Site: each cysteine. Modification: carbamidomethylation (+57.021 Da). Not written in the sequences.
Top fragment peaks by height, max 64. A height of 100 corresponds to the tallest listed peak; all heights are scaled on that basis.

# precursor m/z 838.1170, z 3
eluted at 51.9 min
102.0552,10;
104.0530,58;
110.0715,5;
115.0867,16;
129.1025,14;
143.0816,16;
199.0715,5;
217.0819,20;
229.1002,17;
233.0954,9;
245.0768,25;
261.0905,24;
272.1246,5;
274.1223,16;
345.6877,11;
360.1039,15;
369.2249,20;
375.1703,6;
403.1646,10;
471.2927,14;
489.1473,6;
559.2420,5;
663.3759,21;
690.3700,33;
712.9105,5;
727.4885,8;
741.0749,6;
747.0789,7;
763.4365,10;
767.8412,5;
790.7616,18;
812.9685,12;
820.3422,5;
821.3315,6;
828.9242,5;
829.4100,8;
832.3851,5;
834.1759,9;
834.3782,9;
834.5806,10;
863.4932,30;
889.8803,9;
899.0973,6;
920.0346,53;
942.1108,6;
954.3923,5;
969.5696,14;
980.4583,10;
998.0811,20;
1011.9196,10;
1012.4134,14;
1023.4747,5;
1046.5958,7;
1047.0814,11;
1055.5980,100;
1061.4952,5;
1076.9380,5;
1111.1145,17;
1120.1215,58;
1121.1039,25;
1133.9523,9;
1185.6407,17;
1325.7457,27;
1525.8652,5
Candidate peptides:
1) AAMEN[Deamidated]GVLTVTVPKEEDKKPQVK | 99%
Cleavages seen: 13 of 22
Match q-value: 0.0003
Assigned peaks:
* 102.0552 = imm E
* 104.0530 = imm M
* 115.0867 = a2
* 129.1025 = y1-H2O
* 143.0816 = b2
* 217.0819 = int(EN[Deamidated]-CO)
* 233.0954 = int(ME-CO)
* 245.0768 = int(EN[Deamidated])
* 261.0905 = int(ME)
* 272.1246 = int(N[Deamidated]GV)
* 274.1223 = b3
* 375.1703 = a4
* 403.1646 = b4
* 471.2927 = y4
* 663.3759 = y11(2+)
* 712.9105 = y12(2+)
* 727.4885 = y6
* 747.0789 = y20(3+)
* 763.4365 = y13(2+)
* 790.7616 = y21(3+)
* 812.9685 = y14(2+)
* 863.4932 = y15(2+)
* 920.0346 = y16(2+)
* 969.5696 = y17(2+)
* 998.0811 = y18(2+)
* 1046.5958 = y19-H2O(2+)
* 1047.0814 = y19-NH3(2+)
* 1055.5980 = y19(2+)
* 1111.1145 = y20-H2O(2+)
* 1120.1215 = y20(2+)
* 1185.6407 = y21(2+)
* 1325.7457 = y11
* 1525.8652 = y13

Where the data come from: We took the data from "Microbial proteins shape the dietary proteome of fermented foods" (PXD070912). Metaproteomic survey of 17 fermented foods, each analysed in triplicate, to measure how much microbial protein contributes to the food proteome. This subset holds three tempeh runs. Experimental condition: material: tempeh; extract: SDS lysate, S-Trap tryptic peptides. The protease used was trypsin. Peptides were fragmented with HCD and the spectra were recorded on Orbitrap Exploris 480.